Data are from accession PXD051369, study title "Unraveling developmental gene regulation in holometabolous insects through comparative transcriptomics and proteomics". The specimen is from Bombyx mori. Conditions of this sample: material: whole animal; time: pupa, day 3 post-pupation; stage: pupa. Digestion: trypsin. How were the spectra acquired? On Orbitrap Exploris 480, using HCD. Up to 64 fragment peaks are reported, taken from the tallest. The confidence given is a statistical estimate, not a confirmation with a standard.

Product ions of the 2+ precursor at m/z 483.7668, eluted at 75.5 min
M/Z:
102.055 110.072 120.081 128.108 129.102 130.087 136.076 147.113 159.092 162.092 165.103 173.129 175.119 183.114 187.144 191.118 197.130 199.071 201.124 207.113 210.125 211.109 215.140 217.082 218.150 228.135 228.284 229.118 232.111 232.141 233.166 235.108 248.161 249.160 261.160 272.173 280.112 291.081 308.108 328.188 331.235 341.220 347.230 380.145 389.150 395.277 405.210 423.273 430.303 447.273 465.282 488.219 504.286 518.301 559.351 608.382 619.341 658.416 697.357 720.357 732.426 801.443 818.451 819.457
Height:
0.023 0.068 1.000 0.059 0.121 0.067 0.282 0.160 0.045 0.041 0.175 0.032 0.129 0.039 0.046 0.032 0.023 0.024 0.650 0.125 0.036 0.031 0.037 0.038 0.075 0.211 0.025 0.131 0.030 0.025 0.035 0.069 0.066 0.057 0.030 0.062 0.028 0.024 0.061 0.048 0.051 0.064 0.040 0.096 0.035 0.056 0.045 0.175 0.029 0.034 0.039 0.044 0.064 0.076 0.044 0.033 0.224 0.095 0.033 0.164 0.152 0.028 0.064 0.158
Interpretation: FSLTLTER (confidence 95%)
Chemical formula: C43H71N11O14
Calculated monoisotopic mass: 965.5182 Da
Error: +0.9 ppm
From protein: palmitoyl-protein hydrolase (101740107, A0A8R1WJS7)
Protein positions: 46-53
Protein's organism: Bombyx mori
Order taken from the database: T4-L5, T6-E7
Fragment ions:
- immonium E, 102.055
- immonium F, 120.081
- y1, 175.119
- a2, 207.113
- b2, 235.108
- y3, 405.210
- y5, 619.341
- y6, 732.426
- y7-H2O, 801.443
- y7, 819.457